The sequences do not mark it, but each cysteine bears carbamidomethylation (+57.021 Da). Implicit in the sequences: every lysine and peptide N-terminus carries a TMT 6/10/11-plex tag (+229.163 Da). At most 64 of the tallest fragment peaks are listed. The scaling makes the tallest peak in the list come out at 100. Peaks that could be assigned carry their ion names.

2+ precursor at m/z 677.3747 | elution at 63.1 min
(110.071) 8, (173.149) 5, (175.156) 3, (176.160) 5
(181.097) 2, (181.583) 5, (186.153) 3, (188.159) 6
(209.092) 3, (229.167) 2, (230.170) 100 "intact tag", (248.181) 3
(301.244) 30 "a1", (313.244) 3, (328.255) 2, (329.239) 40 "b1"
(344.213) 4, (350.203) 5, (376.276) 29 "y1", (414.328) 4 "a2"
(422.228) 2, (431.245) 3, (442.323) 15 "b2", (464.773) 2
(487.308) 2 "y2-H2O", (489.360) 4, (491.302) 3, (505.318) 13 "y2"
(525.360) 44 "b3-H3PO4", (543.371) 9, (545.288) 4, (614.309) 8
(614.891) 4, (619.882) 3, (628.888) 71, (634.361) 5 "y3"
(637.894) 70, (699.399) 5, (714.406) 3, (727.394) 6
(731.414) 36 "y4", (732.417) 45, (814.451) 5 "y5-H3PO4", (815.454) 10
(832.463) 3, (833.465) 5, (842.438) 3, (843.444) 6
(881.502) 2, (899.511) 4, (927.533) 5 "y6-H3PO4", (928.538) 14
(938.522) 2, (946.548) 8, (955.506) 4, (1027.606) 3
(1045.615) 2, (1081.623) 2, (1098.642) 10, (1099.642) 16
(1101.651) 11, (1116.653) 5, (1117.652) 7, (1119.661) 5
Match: VLT(+79.97)PEEK
ID confidence: very strong
PTMs: phosphorylation on T3; Elemental formula: C52[13C]8H103N10[15N]2O20P; Theoretical neutral mass: 1352.7358 Da; Error: -0.7 ppm; Share of listed intensity explained: 44%; Bond coverage: 6 of 6; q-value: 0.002; Protein match: Uncharacterized protein (PF3D7_1115800, Q8IIK7); Taxon: Plasmodium falciparum; Neutral mass: 1352.735 Da

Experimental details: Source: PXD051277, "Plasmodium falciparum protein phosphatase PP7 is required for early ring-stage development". The origin of the sample is Plasmodium falciparum 3D7. Saponin-lysed schizont pellets, urea lysis, LysC/trypsin digestion, TMT10plex labelling and pooling, SMOAC (TiO2 then Fe-NTA) phosphopeptide enrichment, basic reversed-phase fractionation; Orbitrap Eclipse with HCD MS2 or SPS-MS3 acquisition. Sample conditions: strain: 3D7 DiCre PP7-HA:loxP; material: schizonts (saponin-lysed parasite pellet); medium: RPMI 1640 with Albumax II in human erythrocytes; extract: SMOAC phosphopeptide enrichment, basic reversed-phase fractionation; tmt channels: vehicle (DMSO) vs rapamycin-induced PP7 disruption, 5 each; fraction: fraction 4. Digestion: trypsin. Fragmentation: HCD; instrument: Orbitrap Eclipse.